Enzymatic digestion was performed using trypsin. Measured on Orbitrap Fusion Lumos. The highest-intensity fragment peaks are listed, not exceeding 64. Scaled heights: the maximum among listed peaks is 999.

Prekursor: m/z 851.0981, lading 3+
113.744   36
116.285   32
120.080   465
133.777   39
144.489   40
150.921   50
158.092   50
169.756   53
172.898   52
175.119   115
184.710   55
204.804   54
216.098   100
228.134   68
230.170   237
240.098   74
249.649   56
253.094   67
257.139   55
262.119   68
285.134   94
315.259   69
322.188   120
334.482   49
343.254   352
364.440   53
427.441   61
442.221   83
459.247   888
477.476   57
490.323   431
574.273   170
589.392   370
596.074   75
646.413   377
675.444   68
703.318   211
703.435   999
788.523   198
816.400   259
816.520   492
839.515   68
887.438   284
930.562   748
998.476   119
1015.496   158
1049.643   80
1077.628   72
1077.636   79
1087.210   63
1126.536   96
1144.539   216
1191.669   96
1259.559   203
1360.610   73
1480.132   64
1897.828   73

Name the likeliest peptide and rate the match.
* [TMT6plex]-LFVGGLNFNTDEQALEDHFR | firm

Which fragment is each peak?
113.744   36 n/a
116.285   32 n/a
120.080   465 immonium F
133.777   39 n/a
144.489   40 n/a
150.921   50 n/a
158.092   50 y1-NH3+
169.756   53 n/a
172.898   52 n/a
175.119   115 y1+
184.710   55 n/a
204.804   54 n/a
216.098   100 internal NT
228.134   68 internal LN
230.170   237 cleaved tag
240.098   74 n/a
249.649   56 n/a
253.094   67 internal DH
257.139   55 internal HF-CO
262.119   68 internal NF
285.134   94 internal HF
315.259   69 a1+
322.188   120 y2+
334.482   49 n/a
343.254   352 b1+
364.440   53 n/a
427.441   61 n/a
442.221   83 y3-NH3+
459.247   888 y3+
477.476   57 n/a
490.323   431 b2+
574.273   170 y4+
589.392   370 b3+
596.074   75 n/a
646.413   377 b4+
675.444   68 a5+
703.318   211 y5+
703.435   999 b5+
788.523   198 a6+
816.400   259 y6+
816.520   492 b6+
839.515   68 n/a
887.438   284 y7+
930.562   748 b7+
998.476   119 y8-NH3+
1015.496   158 y8+
1049.643   80 n/a
1077.628   72 b8+
1077.636   79 n/a
1087.210   63 n/a
1126.536   96 y9-H2O+
1144.539   216 y9+
1191.669   96 b9+
1259.559   203 y10+
1360.610   73 y11+
1480.132   64 n/a
1897.828   73 n/a

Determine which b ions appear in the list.
b1, b2, b3, b4, b5, b6, b7, b8 and b9.

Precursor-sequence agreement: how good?
The mass error is +0.7 ppm, as the calculated m/z is 851.0975.